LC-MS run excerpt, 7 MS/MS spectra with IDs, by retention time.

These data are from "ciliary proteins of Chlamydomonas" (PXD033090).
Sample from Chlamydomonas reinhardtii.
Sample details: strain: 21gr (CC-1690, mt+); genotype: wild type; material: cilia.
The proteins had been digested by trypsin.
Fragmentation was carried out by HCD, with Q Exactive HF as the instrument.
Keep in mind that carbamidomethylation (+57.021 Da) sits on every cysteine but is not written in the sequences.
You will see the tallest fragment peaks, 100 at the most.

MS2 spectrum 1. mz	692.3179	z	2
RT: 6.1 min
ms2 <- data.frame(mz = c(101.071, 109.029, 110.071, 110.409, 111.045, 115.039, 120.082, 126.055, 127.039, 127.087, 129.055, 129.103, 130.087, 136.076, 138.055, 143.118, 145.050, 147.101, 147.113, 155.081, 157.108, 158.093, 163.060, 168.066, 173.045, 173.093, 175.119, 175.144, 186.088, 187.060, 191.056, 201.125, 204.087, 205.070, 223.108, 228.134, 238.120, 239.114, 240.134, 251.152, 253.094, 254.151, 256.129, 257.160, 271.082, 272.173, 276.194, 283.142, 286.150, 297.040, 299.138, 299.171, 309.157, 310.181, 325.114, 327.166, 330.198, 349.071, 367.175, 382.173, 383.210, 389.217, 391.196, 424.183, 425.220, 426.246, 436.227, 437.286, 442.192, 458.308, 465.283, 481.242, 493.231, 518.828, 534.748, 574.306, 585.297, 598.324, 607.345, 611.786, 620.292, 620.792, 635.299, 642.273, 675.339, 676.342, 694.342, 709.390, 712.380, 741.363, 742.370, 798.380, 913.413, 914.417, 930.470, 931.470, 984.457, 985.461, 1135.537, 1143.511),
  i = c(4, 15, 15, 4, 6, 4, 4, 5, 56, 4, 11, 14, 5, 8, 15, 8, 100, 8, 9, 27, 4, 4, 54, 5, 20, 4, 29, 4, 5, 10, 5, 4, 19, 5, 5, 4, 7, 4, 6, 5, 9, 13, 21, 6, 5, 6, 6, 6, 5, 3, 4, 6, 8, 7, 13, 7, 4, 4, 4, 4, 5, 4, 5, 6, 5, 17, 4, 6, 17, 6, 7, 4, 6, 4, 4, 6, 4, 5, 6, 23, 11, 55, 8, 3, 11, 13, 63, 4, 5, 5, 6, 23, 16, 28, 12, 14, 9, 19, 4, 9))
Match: GSPGTAN[Deamidated]GGGGGSPPGR
Probability: 90%
Explained intensity: 14%; Species: Chlamydomonas reinhardtii; Measured neutral mass: 1382.621 Da; Stretches of unproven order: G1-S2, P3-G4, G9-S13, P14-G16
Fragment matches:
* 157.108 = y1-H2O
* 158.093 = y1-NH3
* 175.119 = y1
* 299.138 = b4
* 382.173 = b5-H2O
* 426.246 = y4
* 534.748 = y13-NH3 2+
* 611.786 = y15-NH3 2+
* 620.292 = y15 2+
* 741.363 = y9
* 798.380 = y10
* 913.413 = y11
* 984.457 = y12

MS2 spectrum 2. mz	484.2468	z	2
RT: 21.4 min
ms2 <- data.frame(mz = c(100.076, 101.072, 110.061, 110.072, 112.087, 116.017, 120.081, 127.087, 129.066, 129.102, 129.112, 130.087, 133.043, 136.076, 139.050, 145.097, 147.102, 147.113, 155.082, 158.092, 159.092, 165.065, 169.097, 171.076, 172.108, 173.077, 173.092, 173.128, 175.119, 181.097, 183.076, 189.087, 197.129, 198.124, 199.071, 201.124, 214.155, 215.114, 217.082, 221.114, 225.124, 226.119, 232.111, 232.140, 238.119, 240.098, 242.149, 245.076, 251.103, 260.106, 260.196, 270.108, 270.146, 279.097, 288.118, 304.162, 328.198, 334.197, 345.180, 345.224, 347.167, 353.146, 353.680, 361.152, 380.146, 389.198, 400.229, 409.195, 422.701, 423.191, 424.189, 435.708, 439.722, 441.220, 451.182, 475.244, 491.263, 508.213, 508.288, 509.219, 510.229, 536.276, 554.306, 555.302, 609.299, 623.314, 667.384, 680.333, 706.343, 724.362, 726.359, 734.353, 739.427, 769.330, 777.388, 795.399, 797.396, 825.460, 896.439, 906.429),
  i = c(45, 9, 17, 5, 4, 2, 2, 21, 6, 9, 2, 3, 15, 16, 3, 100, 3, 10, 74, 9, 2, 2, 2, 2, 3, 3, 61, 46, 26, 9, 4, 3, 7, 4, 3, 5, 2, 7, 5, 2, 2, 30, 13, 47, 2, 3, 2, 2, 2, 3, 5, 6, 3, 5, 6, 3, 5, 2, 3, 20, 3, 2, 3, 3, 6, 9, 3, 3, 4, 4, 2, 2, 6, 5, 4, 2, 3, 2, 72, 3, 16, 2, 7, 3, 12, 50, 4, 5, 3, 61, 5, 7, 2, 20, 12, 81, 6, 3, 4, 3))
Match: ATATDYLGR
Probability: 99%
Explained intensity: 64%; Species: Chlamydomonas reinhardtii; Measured neutral mass: 966.479 Da; Stretches of unproven order: none
Fragment matches:
* 112.087 = imm(R-NH3)
* 129.112 = imm(R)
* 136.076 = imm(Y)
* 145.097 = a2
* 155.082 = b2-H2O
* 158.092 = y1-NH3
* 173.092 = b2
* 175.119 = y1
* 189.087 = TD-CO internal
* 199.071 = TD-H2O internal
* 215.114 = y2-NH3
* 217.082 = TD internal
* 226.119 = b3-H2O
* 232.140 = y2
* 251.103 = DY-CO internal
* 270.108 = ATD-H2O internal
* 279.097 = DY internal
* 288.118 = ATD internal
* 328.198 = y3-NH3
* 345.180 = b4
* 345.224 = y3
* 353.680 = y6-H2O 2+
* 380.146 = TDY internal
* 389.198 = y7-H2O 2+
* 439.722 = y8-H2O 2+
* 451.182 = ATDY internal
* 475.244 = precursor-H2O 2+
* 491.263 = y4-NH3
* 508.288 = y4
* 623.314 = y5
* 724.362 = y6
* 777.388 = y7-H2O
* 795.399 = y7
* 896.439 = y8

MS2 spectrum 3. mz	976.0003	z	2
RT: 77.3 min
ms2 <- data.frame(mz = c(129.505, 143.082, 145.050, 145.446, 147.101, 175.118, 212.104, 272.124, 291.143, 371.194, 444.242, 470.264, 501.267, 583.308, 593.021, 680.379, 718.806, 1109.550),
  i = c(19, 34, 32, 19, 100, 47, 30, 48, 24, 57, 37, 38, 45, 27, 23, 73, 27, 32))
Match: AAEVVVCLGQQDPTVAHR picked at isotope +1
Probability: 90%
Explained intensity: 42%; Species: Chlamydomonas reinhardtii; Measured neutral mass: 1949.986 Da (M+1 peak); Stretches of unproven order: V6-D12, P13-H17
Fragment matches:
* 143.082 = b2
* 175.118 = y1
* 272.124 = b3
* 371.194 = b4
* 470.264 = b5
* 680.379 = y6

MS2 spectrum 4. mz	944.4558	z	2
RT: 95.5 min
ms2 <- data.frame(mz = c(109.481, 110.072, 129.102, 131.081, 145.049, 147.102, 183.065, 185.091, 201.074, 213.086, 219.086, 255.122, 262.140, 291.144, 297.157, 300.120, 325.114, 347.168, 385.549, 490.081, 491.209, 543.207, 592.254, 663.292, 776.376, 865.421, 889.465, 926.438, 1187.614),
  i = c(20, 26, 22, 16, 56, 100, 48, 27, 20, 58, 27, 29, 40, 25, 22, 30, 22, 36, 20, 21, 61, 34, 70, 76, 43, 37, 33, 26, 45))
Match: SAPDSGGEGLQLLATGGDDK
Probability: 90%
Explained intensity: 46%; Species: Chlamydomonas reinhardtii; Measured neutral mass: 1886.897 Da; Stretches of unproven order: S1-A2, P3-E8, G9-Q11, G16-D18, D19-K20
Fragment matches:
* 129.102 = y1-H2O
* 131.081 = a2
* 262.140 = y2
* 300.120 = PDS internal
* 491.209 = y5
* 543.207 = PDSGGE internal
* 592.254 = y6
* 663.292 = y7
* 776.376 = y8
* 865.421 = y18 2+
* 889.465 = y9
* 1187.614 = y12

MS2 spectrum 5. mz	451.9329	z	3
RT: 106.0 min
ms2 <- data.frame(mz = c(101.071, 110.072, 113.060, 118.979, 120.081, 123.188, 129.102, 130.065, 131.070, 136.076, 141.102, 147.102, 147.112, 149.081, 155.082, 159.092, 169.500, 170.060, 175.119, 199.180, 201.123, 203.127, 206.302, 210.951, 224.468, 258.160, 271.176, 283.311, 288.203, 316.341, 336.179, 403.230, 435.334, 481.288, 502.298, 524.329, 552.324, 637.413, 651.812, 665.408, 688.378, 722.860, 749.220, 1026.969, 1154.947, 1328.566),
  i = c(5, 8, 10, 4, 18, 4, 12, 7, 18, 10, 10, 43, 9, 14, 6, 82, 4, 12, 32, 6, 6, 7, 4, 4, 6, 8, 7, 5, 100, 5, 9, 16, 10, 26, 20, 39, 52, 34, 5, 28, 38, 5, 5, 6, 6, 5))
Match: RVPAGALWVDLR picked at isotope +1
Probability: 99%
Explained intensity: 63%; Species: Chlamydomonas reinhardtii; Measured neutral mass: 1352.777 Da (M+1 peak); Stretches of unproven order: R1-G5
Fragment matches:
* 159.092 = imm(W)
* 175.119 = y1
* 271.176 = y2-NH3
* 288.203 = y2
* 336.179 = y5-NH3 2+
* 403.230 = y3
* 481.288 = b5
* 502.298 = y4
* 524.329 = a6
* 552.324 = b6
* 637.413 = a7
* 665.408 = b7
* 688.378 = y5

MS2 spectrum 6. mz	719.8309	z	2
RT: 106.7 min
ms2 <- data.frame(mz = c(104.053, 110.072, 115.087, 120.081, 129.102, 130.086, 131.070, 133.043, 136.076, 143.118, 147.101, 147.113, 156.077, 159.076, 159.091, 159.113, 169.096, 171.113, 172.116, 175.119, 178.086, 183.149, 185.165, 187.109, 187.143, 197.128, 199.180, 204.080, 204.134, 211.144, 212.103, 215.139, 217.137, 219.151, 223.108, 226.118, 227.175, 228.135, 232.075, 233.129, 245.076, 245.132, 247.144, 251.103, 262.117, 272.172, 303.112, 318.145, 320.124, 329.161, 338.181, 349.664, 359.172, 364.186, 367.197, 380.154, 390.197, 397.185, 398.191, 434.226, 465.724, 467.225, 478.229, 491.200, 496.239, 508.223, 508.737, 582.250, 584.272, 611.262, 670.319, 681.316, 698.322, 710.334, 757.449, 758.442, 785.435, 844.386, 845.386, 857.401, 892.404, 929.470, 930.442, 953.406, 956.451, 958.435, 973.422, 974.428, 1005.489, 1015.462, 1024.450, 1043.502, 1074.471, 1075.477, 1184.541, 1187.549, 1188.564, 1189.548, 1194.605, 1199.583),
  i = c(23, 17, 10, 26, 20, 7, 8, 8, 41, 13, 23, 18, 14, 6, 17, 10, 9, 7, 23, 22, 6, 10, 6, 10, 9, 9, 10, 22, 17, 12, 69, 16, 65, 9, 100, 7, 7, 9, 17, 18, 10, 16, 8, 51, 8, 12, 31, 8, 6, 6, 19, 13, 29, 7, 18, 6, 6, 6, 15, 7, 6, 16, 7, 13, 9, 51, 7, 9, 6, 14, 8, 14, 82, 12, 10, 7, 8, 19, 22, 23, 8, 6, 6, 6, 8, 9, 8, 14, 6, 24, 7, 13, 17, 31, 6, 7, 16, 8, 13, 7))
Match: SYLTEYVDEYR picked at isotope +1
Probability: 99%
Explained intensity: 26%; Species: Chlamydomonas reinhardtii; Measured neutral mass: 1437.647 Da (M+1 peak); Stretches of unproven order: S1-Y2
Fragment matches:
* 136.076 = imm(Y)
* 175.119 = y1
* 223.108 = a2
* 251.103 = b2
* 338.181 = y2
* 364.186 = b3
* 467.225 = y3
* 582.250 = y4
* 681.316 = y5
* 710.334 = precursor-H2O 2+
* 844.386 = y6
* 845.386 = y6 isotope
* 973.422 = y7
* 974.428 = y7 isotope
* 1074.471 = y8
* 1075.477 = y8 isotope
* 1187.549 = y9

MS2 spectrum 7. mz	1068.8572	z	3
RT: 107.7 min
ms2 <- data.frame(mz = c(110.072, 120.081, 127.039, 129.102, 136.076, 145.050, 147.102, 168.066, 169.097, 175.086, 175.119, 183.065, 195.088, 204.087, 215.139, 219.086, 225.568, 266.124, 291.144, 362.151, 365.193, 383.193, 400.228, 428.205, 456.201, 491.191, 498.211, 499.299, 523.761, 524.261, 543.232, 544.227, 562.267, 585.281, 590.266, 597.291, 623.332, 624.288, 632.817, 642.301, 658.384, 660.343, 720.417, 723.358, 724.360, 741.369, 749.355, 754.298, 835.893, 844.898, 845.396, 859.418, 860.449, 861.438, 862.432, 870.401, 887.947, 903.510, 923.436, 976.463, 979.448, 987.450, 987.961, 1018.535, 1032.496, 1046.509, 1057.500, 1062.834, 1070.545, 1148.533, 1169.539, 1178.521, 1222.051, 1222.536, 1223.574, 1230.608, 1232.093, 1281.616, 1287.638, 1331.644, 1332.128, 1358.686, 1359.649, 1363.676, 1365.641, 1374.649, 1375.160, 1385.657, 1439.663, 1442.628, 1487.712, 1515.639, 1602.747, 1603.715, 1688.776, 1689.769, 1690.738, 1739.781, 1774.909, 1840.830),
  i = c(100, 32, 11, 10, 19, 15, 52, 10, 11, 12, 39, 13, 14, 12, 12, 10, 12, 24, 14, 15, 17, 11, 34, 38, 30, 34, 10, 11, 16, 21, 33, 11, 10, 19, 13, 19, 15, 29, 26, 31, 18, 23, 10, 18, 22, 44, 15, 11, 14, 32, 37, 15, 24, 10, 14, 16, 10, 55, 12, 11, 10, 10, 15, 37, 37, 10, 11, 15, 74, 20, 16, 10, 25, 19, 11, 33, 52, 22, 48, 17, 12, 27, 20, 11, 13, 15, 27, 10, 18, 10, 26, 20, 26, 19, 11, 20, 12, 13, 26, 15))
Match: FGNHSVVPAHFAVTHDEAGPDDGVFTVGPAR picked at isotope +1
Probability: 90%
Explained intensity: 51%; Measured neutral mass: 3203.550 Da (M+1 peak); Stretches of unproven order: F1-H4, P8-H10, P20-D21, G23-T26, G28-A30
Fragment matches:
* 110.072 = imm(H)
* 120.081 = imm(F)
* 169.097 = PA internal
* 175.119 = y1
* 291.144 = a3
* 400.228 = y4
* 428.205 = a4
* 456.201 = b4
* 499.299 = y5
* 523.761 = b10 2+
* 524.261 = PAHFA internal
* 543.232 = b5
* 597.291 = b11 2+
* 623.332 = PAHFAV internal
* 624.288 = b6-H2O
* 632.817 = b12 2+
* 642.301 = b6
* 723.358 = b7-H2O
* 724.360 = b14-NH3 2+
* 741.369 = b7
* 870.401 = y17 2+
* 903.510 = y9
* 923.436 = b17 2+
* 987.450 = b19 2+
* 1018.535 = y10
* 1046.509 = b10
* 1062.834 = precursor-NH3 3+
* 1223.574 = y24-NH3 2+
* 1230.608 = y12
* 1232.093 = y24 2+
* 1281.616 = y25 2+
* 1287.638 = y13
* 1358.686 = y14
* 1363.676 = b13
* 1365.641 = y27-H2O 2+
* 1374.649 = y27 2+
* 1375.160 = y27 2+ isotope
* 1487.712 = y15
* 1602.747 = y16
* 1739.781 = y17
* 1840.830 = y18